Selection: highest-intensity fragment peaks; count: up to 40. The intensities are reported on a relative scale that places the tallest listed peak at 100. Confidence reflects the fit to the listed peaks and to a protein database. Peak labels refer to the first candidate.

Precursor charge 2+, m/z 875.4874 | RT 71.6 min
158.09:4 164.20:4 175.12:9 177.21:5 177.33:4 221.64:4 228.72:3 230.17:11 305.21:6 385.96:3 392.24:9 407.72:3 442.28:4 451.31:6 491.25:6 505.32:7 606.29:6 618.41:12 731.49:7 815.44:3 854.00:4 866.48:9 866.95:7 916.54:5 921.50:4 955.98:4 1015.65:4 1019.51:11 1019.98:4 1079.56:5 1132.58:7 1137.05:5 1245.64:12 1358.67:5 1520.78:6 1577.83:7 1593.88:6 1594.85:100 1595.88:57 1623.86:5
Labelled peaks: 158.09 y1-NH3, 175.12 y1, 305.21 intact tag, 392.24 b1, 505.32 b2, 606.29 y5, 618.41 b3, 731.49 b4, 866.48 p-H2O++, 1015.65 b7, 1019.51 y9, 1132.58 y10, 1245.64 y11
Hits:
1. [TMTpro]-SLLINAVEASC[Carbamidomethyl]IR - 0.99
Intensity explained: 27%

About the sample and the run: The study's record names Homo sapiens and Bos taurus. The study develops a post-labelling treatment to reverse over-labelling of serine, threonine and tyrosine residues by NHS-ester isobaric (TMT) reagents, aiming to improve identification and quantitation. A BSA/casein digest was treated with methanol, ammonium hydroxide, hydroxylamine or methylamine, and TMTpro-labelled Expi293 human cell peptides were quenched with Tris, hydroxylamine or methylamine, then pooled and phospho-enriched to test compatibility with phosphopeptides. Sample conditions: strain: Expi293; material: cell line tryptic peptides; treatment: Tris quench. The digest was prepared with trypsin. Instrument: Orbitrap Ascend (fragmentation by HCD).